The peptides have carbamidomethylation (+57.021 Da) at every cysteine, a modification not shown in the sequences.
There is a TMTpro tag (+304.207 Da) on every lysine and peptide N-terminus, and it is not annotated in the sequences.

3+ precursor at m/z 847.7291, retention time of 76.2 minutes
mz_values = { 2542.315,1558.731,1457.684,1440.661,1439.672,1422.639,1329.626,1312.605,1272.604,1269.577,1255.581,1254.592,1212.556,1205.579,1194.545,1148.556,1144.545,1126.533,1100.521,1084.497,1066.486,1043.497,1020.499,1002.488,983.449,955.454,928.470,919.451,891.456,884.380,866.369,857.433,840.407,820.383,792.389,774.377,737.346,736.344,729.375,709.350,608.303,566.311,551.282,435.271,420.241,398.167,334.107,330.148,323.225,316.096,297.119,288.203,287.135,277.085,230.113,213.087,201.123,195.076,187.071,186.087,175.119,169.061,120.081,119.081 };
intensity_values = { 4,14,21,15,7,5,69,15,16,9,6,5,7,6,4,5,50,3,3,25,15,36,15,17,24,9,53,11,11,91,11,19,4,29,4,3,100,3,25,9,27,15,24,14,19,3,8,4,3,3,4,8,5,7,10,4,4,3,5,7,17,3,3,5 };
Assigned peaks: [(120.081, "immonium F"), (169.061, "int(GE-18)"), (175.119, "y1"), (186.087, "int(QG)"), (187.071, "int(GE)"), (201.123, "int(VT)"), (230.113, "int(TQ)"), (277.085, "int(EM[Oxidation])"), (287.135, "int(TQG)"), (288.203, "y2"), (316.096, "int(GEM[Oxidation]-18)"), (334.107, "int(GEM[Oxidation])"), (420.241, "b1"), (435.271, "y3"), (551.282, "b2"), (566.311, "y4"), (608.303, "b3"), (709.350, "a4"), (729.375, "y5"), (737.346, "b4"), (820.383, "b5-64"), (840.407, "y6-17"), (857.433, "y6"), (866.369, "b5-18"), (884.380, "b5"), (919.451, "b6-64"), (928.470, "y7"), (955.454, "a6"), (983.449, "b6"), (1020.499, "b7-64"), (1043.497, "y8"), (1066.486, "b7-18"), (1084.497, "b7"), (1126.533, "y9-18"), (1144.545, "y9"), (1148.556, "b8-64"), (1194.545, "b8-18"), (1205.579, "b9-64"), (1212.556, "b8"), (1254.592, "y10-18"), (1255.581, "y10-17"), (1269.577, "b9"), (1272.604, "y10"), (1312.605, "y11-17"), (1329.626, "y11"), (1439.672, "y12-18"), (1440.661, "y12-17"), (1457.684, "y12"), (1558.731, "y13")]
Proposed peptide: DMGEM[Oxidation]VTQGQTDAQYMFLR
Reliability: 0.99
Modified residues: oxidation on M5
Chemical formula: C101[13C]7H170N26[15N]2O36S3
Calculated monoisotopic mass: 2540.1670 Da
Error: -0.6 ppm
Share of listed intensity explained: 92%
Cleavages seen: 18 of 18
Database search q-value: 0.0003
Source protein: Spectrin beta chain (Sptbn1, A6JQC5)
Location: 1123-1141
Neutral mass: 2540.165 Da
Residues the ladder does not order: none

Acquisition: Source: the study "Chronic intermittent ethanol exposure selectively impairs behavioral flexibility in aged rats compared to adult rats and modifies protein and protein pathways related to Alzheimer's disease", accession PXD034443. The sample is from Rattus norvegicus. Enzyme: trypsin. Acquisition instrument: Q Exactive HF.